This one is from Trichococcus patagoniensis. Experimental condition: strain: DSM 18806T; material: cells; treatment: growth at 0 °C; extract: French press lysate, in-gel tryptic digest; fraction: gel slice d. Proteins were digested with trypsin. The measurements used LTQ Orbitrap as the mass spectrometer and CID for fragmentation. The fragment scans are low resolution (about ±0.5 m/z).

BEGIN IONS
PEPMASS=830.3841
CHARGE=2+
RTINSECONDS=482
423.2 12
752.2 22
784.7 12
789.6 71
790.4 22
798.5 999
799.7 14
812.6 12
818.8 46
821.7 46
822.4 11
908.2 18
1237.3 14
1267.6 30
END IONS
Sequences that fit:
1. RHESIENNASEAM(ox)R, 0.60
Observed mass: 1658.754 Da
Annotated peaks: 423.2 [b3+] | 1267.6 [b11+]